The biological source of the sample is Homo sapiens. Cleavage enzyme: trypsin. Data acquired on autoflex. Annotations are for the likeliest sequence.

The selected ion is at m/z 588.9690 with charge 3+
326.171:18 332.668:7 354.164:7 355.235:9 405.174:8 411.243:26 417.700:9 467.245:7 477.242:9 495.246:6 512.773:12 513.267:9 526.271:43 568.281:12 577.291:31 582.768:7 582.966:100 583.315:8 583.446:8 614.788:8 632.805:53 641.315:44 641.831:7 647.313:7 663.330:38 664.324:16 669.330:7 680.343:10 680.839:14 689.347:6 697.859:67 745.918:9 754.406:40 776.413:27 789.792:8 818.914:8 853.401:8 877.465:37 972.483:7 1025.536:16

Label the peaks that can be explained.
411.243  y(3)
526.271  y(4)
663.330  y(5)
776.413  y(6)
877.465  y(7)
512.773  y(8)^2
577.291  y(9)^2
641.315  y(10)^2
697.859  y(11)^2
754.406  y(12)^2
818.914  y(13)^2
568.281  y(9)-18^2
632.805  y(10)-17^2
689.347  y(11)-17^2
354.164  b(3)-17
467.245  b(4)-17
972.483  b(8)-17
669.330  b(11)-17^2
582.966  precursor-18^3
355.235  int. ILQ
405.174  int. QEF

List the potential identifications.
QEILQEFTLHDHVR
Confidence in the match: very strong

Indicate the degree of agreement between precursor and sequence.
theoretical_mz=588.9724; error=-5.8 ppm.

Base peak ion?
m/z 582.966 is identified as precursor-18^3, representing the whole peptide after loss of water.

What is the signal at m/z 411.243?
The peak at m/z 411.243 is the ion y(3), which here means the last 3 residues (HVR), charge 1+.

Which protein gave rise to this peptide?
Galactoside alpha-(1,2)-fucosyltransferase 2 (FUT2, Q10981), residues 162 to 175.